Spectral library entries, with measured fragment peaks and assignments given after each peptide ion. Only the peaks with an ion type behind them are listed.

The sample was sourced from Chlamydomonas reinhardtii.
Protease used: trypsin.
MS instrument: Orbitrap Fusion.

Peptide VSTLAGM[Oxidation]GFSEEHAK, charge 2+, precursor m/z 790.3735
• 187.107  141 (b2)
• 187.144  205 (int. TL-CO)
• 215.139  116 (int. TL)
• 270.145  999 (b3-H2O)
• 284.160  158 (int. STL-H2O)
• 288.154  186 (b3)
• 302.169  157 (int. STL)
• 373.208  121 (int. STLA)
• 383.227  200 (b4-H2O)
• 700.325  181 (y6)
• 904.414  392 (y8)
• 1108.469  769 (y10)
• 1115.511  540 (y11-CH4SO)
• 1179.507  436 (y11)
Confidence: 99%

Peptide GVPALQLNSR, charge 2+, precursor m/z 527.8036
• 129.102  123 (a2)
• 141.102  109 (int. PA-CO)
• 169.097  149 (int. PA)
• 282.181  63 (int. PAL)
• 441.245  46 (y8-NH3²⁺)
• 449.758  999 (y8²⁺)
• 489.277  93 (y4)
• 617.336  172 (y5)
• 730.420  303 (y6)
• 801.458  315 (y7)
• 898.512  205 (y8)
Confidence: 99%

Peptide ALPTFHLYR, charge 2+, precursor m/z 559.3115
• 120.081  208 (F immonium)
• 136.076  451 (Y immonium)
• 157.133  279 (a2)
• 175.119  128 (y1)
• 451.270  89 (y3)
• 467.251  999 (y7²⁺)
• 588.326  112 (y4)
• 735.394  267 (y5)
• 836.442  215 (y6)
• 933.494  466 (y7)
Confidence: 99%

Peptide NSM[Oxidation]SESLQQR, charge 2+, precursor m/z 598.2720
• 331.107  210 (b3-H2O)
• 431.237  206 (y3)
• 544.320  286 (y4)
• 589.265  248 (parent-H2O²⁺)
• 631.352  592 (y5)
• 760.393  412 (y6)
• 847.426  999 (y7)
Confidence: 99%

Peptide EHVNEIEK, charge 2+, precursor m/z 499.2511
• 129.102  170 (y1-H2O)
• 130.086  145 (y1-NH3)
• 147.113  262 (y1)
• 249.098  749 (b2-H2O)
• 258.145  211 (y2-H2O)
• 267.109  323 (b2)
• 276.155  287 (y2)
• 343.161  220 (int. VNE)
• 348.165  160 (b3-H2O)
• 366.177  251 (b3)
• 389.240  100 (y3)
• 434.729  289 (y7²⁺)
• 462.210  102 (b4-H2O)
• 480.220  106 (b4)
• 490.245  999 (parent-H2O²⁺)
• 518.283  97 (y4)
• 591.252  243 (b5-H2O)
• 609.263  299 (b5)
• 632.325  324 (y5)
• 704.340  97 (b6-H2O)
• 722.347  158 (b6)
• 731.392  519 (y6)
Confidence: 99%

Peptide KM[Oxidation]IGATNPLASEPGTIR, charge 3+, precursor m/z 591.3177
• 175.119  113 (y1)
• 242.150  66 (int. IGA)
• 357.683  102 (b7-H2O²⁺)
• 366.689  137 (b7²⁺)
• 389.222  65 (b3)
• 415.215  116 (b8²⁺)
• 471.757  83 (b9²⁺)
• 520.790  142 (y10²⁺)
• 543.325  935 (y5)
• 668.373  95 (b7-CH4SO)
• 672.367  81 (y6)
• 715.345  100 (b7-NH3)
• 732.371  999 (b7)
• 759.400  440 (y7)
• 830.437  856 (y8)
• 943.518  97 (y9)
Confidence: 99%